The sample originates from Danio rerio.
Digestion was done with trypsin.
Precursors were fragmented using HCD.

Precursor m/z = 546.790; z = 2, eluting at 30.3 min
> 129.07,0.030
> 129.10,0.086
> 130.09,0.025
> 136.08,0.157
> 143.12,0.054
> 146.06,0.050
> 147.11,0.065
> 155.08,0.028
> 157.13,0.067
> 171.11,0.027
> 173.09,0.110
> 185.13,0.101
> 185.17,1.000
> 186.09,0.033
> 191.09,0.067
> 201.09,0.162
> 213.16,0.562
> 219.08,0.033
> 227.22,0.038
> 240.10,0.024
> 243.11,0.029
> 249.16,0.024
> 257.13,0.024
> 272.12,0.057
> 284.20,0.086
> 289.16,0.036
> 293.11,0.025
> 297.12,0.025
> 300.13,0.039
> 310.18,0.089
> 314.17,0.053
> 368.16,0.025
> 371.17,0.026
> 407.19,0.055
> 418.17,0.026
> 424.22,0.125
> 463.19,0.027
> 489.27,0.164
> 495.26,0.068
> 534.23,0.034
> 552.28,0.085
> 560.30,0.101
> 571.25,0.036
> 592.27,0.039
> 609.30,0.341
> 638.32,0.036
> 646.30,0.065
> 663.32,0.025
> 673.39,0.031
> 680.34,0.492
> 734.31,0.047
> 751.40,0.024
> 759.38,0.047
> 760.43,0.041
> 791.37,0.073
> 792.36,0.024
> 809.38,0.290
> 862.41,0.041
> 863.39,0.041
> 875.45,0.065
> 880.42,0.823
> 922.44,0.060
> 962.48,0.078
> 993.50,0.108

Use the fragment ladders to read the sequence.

Precursor record: m/z 546.790 | charge 2+ | neutral mass 1091.565 Da.

y ladder, read from the C-terminal end, beginning with water plus a proton (19.018):
y1 147.11: +128.09 = K
y2 310.18: +163.07 = Y
y3 424.22: +114.04 = N
y4 495.26: +71.04 = A
y5 552.28: +57.02 = G
y6 609.30: +57.02 = G
y7 680.34: +71.04 = A
y8 809.38: +129.04 = E
y9 880.42: +71.04 = A
y10 993.50: +113.08 = L/I
From the last y ion to the intact peptide (MH+): 99.07 = V

The b ions, taken from the N-terminus, build up from a proton (1.007):
b2 213.16: +212.15 = a gap consistent with L/I + V
b3 284.20: +71.04 = A

So the match is VLAEAGGANYK, and its mass works out to 1091.561 Da. The ladders do not distinguish L from I.

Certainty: near certain
What each peak is: 147.11 [y1]; 310.18 [y2]; 424.22 [y3]; 495.26 [y4]; 552.28 [y5]; 609.30 [y6]; 680.34 [y7]; 809.38 [y8]; 880.42 [y9]; 993.50 [y10]; 213.16 [b2]; 284.20 [b3]; 129.10 [y1-H2O]; 130.09 [y1-NH3]; 407.19 [y3-NH3]; 592.27 [y6-NH3]; 791.37 [y8-H2O]; 862.41 [y9-H2O]; 863.39 [y9-NH3]; 185.17 [a2]; 129.07 [int. AG]; 157.13 [int. LA-CO]; 173.09 [int. AE-CO]; 185.13 [int. LA]; 186.09 [int. AN]; 201.09 [int. AE]; 243.11 [int. GAN]; 257.13 [int. AGGA]; 272.12 [int. AEA]; 300.13 [int. GGAN]; 314.17 [int. LAE]; 136.08 [imm(Y)]
Likely also present: MSDSLAPSASK, 2+, precursor 547.26. Ions: 219.08 [b2]; 489.27 [y5]; 560.30 [y6]; 673.39 [y7]; 875.45 [y9]; 962.48 [y10]